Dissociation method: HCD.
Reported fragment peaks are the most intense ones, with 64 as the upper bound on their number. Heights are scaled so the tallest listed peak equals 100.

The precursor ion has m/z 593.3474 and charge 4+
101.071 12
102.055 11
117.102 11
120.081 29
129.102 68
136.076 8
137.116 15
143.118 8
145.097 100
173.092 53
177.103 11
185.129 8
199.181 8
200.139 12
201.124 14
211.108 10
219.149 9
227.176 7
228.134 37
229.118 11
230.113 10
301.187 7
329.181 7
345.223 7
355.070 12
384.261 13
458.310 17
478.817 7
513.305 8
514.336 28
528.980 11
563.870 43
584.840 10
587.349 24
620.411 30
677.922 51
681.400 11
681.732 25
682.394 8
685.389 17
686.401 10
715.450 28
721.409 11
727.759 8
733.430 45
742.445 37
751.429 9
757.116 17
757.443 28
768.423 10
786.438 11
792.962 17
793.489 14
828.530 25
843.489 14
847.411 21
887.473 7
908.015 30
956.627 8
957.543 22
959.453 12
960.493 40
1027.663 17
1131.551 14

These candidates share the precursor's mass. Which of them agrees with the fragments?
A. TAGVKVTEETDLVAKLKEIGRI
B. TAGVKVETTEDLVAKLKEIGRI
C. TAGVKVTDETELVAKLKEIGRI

The peptide is TAGVKVETTEDLVAKLKEIGRI (B).

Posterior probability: 99%
Peak identities: {"345.22": "y3", "458.31": "y4", "587.35": "y5", "715.45": "y6", "828.53": "y7", "956.63": "y8", "478.82": "y8^2", "1027.66": "y9", "514.34": "y9^2", "563.87": "y10^2", "620.41": "y11^2", "677.92": "y12^2", "742.45": "y13^2", "792.96": "y14^2", "528.98": "y14^3", "843.49": "y15^2", "908.02": "y16^2", "957.54": "y17^2", "681.40": "y18^3", "733.43": "y20^3", "757.12": "y21^3", "173.09": "b2", "230.11": "b3", "329.18": "b4", "685.39": "b7", "786.44": "b8", "887.47": "b9", "1131.55": "b11", "768.42": "b8-H2O", "145.10": "a2", "301.19": "a4", "200.14": "internal AK", "201.12": "internal VE-CO", "211.11": "internal VE-H2O", "228.13": "internal AGV", "229.12": "internal VE", "384.26": "internal GVKV", "102.06": "imm E", "681.73": "y18^3 13C"}